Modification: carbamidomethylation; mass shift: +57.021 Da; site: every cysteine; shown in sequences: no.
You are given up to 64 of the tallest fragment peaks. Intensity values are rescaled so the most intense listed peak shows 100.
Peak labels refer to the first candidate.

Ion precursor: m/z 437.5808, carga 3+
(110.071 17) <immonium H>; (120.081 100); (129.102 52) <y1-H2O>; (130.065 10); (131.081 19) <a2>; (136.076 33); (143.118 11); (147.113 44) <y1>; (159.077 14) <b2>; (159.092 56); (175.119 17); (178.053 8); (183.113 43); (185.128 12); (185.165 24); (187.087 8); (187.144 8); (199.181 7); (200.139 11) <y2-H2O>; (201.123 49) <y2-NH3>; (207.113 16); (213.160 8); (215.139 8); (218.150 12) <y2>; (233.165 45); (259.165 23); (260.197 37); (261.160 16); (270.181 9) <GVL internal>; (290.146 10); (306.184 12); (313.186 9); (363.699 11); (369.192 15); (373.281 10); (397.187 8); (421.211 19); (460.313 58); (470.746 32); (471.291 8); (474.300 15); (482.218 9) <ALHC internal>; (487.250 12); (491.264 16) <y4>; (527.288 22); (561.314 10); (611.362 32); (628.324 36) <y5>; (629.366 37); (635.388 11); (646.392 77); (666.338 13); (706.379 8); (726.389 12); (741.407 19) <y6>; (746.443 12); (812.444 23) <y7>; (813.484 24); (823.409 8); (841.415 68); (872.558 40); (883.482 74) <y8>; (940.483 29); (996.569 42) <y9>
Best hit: ASGVLAALHCLAK
How sure: very high, 99%
Close rivals: none
Mods: only the fixed ones | Theoretical neutral mass: 1309.7176 Da | Precursor error: +2.2 ppm | Bonds covered: 9 of 12 | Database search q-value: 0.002 | Order taken from the database: A1-S2, G3-V4, C10-L11
Probable co-eluting peptide: LFLVDDHSVLR (3+, m/z 438.58): y1 at 175.119 | b2 at 261.160 | y4 at 474.300 | y5 at 611.362 | y6 at 726.389 | y7 at 841.415 | y8 at 940.483

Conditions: Cleaved with trypsin. Instrument = Orbitrap Exploris 480.